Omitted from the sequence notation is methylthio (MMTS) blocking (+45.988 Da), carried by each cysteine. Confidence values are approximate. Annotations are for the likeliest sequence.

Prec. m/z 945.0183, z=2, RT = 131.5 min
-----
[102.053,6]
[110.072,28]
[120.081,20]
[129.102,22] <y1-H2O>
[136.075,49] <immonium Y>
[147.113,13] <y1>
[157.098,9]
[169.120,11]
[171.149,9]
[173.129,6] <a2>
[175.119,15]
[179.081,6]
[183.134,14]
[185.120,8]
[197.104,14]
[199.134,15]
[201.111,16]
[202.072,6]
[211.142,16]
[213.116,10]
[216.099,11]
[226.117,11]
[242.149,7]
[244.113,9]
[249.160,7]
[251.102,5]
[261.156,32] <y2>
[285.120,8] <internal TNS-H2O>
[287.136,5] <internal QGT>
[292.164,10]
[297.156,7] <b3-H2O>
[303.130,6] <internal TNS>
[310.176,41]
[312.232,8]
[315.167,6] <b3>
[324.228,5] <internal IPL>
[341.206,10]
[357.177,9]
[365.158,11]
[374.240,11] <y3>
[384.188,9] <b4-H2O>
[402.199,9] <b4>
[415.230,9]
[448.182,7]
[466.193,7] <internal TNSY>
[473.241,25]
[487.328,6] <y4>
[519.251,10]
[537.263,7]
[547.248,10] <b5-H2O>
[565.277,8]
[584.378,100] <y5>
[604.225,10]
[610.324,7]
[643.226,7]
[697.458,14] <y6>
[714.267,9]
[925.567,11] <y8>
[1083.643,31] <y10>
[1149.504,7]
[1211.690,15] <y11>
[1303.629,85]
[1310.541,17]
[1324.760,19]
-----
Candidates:
1. VTNSYIQGTLDIPLINK | 99%
PTMs: none
Molecular formula: C85H141N21O27
Calculated monoisotopic mass: 1888.0306 Da
Precursor error: -4.5 ppm
Explained intensity: 40%
Backbone bonds with an ion: 11 of 16
Organism: Gallus gallus
Precursor neutral mass: 1888.022 Da
Residues the ladder does not order: V1-N3, Y5-I6, G8-T9, L10-D11

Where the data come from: This sample is of Gallus gallus origin. Recorded for this sample: strain: specific-pathogen-free White Leghorn; material: spleen; time: 4 days post-infection. Proteins were subjected to digestion with trypsin. Analysis was carried out on Q Exactive.